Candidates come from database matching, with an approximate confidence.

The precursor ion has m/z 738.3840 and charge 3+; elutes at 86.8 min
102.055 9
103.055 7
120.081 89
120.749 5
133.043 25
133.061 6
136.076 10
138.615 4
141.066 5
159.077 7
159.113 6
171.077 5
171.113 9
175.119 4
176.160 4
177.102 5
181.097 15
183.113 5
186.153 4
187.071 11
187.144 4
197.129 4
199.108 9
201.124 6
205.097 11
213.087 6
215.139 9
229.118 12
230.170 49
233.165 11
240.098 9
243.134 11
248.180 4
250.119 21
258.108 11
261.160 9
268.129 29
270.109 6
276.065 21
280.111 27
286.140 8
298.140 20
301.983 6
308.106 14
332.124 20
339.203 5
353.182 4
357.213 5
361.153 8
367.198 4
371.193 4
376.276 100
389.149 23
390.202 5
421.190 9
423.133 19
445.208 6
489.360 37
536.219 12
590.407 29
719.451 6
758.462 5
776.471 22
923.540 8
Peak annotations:
* 376.276 = y1 +K[TMT6plex]
* 489.360 = y2 +L
* 590.407 = y3 +T
* 719.451 = y4 +E
* 776.471 = y5 +G
* 923.540 = y6 +F
* 229.118 = b2 +ID
* 389.149 = b3 +C[Carbamidomethyl]
* 536.219 = b4 +F
* 758.462 = y5-18
* 201.124 = a2
* 361.153 = a3
* 159.077 = internal GE-28
* 171.113 = internal PT-28
* 177.102 = internal FG-28
* 181.097 = internal PT-18
* 187.071 = internal GE
* 187.144 = internal TL-28
* 197.129 = internal TL-18
* 199.108 = internal PT
* 205.097 = internal FG
* 215.139 = internal TL
* 233.165 = internal FL-28
* 240.098 = internal EQ-18
* 243.134 = internal LE
* 258.108 = internal EQ
* 261.160 = internal FL
* 268.129 = internal PTS-18
* 276.065 = internal DC[Carbamidomethyl]
* 280.111 = internal C[Carbamidomethyl]F-28
* 286.140 = internal PTS
* 308.106 = internal C[Carbamidomethyl]F
* 353.182 = internal LEQ-18
* 371.193 = internal LEQ
* 390.202 = internal FLE
* 421.190 = internal C[Carbamidomethyl]FL
* 423.133 = internal DC[Carbamidomethyl]F
* 102.055 = imm. E
* 120.081 = imm. F
* 133.043 = imm. C(cam)
* 230.170 = whole tag
Best candidate: IDC[Carbamidomethyl]FLEQPTSVFGETLK[TMT6plex] 99%
Mods: carbamidomethylation on C3 and a TMT 6/10/11-plex tag on K17; Calculated monoisotopic mass: 2212.1289 Da; Mass error: +0.6 ppm; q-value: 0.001; Source protein: Nucleolar protein 56 (Nop56, Q8IGT5); Protein positions: 383-399; Protein's organism: Drosophila melanogaster; Observed mass: 2212.130 Da; Order not fixed by the main ion series: I1-D2, L5-V11

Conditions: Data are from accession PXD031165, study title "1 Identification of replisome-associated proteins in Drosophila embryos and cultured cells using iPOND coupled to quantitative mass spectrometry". Species of origin: Drosophila melanogaster. Experimental condition: material: whole embryos; time: 3-5 h after egg laying (post-MZT); extract: iPOND streptavidin pull-down of EdU-labelled nascent chromatin; multiplexed conditions: EdU pulse and thymidine chase replicates. Digest: trypsin. Fragmentation type: HCD.